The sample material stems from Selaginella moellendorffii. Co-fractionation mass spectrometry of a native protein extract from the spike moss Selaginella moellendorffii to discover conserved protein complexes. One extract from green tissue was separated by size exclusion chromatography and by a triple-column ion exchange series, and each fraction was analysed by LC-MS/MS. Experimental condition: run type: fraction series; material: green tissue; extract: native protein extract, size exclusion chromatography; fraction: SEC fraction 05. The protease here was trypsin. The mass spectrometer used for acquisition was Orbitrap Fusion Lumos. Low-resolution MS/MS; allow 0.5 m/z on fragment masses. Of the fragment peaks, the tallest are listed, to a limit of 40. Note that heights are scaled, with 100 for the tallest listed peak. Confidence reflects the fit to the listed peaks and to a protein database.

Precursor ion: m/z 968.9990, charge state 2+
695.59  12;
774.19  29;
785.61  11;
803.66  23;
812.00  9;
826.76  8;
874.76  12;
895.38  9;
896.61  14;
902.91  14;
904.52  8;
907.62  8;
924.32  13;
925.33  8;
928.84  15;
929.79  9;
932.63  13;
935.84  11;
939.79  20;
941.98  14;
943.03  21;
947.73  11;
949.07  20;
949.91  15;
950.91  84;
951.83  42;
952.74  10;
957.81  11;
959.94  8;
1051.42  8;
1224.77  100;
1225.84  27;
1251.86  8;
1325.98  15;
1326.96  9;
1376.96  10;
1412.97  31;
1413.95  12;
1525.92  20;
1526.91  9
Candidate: AQVILSTPEATSYSNIDK (0.90)
Mods: none; Molecular formula: C84H137N21O31; Error: +2.3 ppm; Bonds covered: 6 of 17; Protein: Peroxin/Ferlin domain-containing protein (SELMODRAFT_447723, D8T1T1); Position in protein: 1083-1100; Order not shown by the fragments: A1-I4, P8-E9, A10-T11, S12-K18
Matched peaks:
695.59 → b7-H2O
826.76 → y7
939.79 → b9
1224.77 → y11
1225.84 → y11 iso1
1325.98 → y12
1326.96 → y12 iso1
1412.97 → y13
1413.95 → y13 iso1
1525.92 → y14
1526.91 → y14 iso1